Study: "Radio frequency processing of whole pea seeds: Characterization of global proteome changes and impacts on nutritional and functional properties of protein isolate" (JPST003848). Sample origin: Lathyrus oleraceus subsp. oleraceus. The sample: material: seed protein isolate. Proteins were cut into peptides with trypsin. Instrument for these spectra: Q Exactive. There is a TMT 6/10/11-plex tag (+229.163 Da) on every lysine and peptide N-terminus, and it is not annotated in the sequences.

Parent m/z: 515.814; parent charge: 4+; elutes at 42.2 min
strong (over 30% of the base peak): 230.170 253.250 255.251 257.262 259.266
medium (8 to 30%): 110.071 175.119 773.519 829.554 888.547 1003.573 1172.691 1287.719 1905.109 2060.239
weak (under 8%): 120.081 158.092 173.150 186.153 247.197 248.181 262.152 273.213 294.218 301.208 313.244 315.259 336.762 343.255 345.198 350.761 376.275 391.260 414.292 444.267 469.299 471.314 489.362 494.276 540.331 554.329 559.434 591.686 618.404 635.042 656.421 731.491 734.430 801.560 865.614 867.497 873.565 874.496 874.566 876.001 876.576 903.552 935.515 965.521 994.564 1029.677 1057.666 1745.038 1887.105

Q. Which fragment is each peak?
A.
  175.119 y1 +R
  773.519 y4 +QKL
  888.547 y5 +D
  1003.573 y6 +D
  294.218 b1++ +K
  350.761 b2++ +L
  829.554 b3 +E
  1057.666 b5 +ID
  1172.691 b6 +D
  1287.719 b7 +D
  591.686 b9+++ +QK
  158.092 y1-NH3
  559.434 a1
  801.560 a3
  1029.677 a5
  2060.239 p
  230.170 intact tag

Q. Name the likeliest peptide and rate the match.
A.
1. KLEIDDDQKLR 99%

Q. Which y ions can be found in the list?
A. y1, y4, y5 and y6.